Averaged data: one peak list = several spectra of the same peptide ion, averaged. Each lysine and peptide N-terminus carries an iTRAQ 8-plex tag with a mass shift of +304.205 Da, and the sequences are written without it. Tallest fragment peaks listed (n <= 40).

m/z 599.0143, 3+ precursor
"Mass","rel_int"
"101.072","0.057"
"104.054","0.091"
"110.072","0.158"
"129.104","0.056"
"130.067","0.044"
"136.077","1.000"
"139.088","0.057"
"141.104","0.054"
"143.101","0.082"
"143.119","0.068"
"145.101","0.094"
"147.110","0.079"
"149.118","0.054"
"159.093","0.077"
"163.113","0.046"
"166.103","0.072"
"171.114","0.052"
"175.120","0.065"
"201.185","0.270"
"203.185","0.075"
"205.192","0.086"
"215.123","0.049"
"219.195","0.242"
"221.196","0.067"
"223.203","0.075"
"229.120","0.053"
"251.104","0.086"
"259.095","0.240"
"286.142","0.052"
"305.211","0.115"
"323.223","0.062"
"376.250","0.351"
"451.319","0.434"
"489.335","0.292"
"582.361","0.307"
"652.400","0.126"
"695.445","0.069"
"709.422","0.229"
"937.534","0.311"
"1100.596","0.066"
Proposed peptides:
#1 ALYGIDYLMK	99%
Mods: only the fixed ones; Chemical formula: C70[13C]14H135N17[15N]2O21S; Intensity explained: 62%; Bond coverage: 8 of 9; From protein: Formate acetyltransferase 1 (pflB, P09373); Protein's organism: Escherichia coli
Assigned peaks: y1 = 451.319, y2 = 582.361, y3 = 695.445, b1 = 376.250, b2 = 489.335, b3 = 652.400, b4 = 709.422, b6 = 937.534, b7 = 1100.596, int. GI-CO = 143.119, int. GI = 171.114, int. ID = 229.120, int. GID = 286.142, immonium M = 104.054, immonium Y = 136.077, intact tag = 305.211

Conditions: The sample was obtained from Escherichia coli. The fragmentation method was HCD.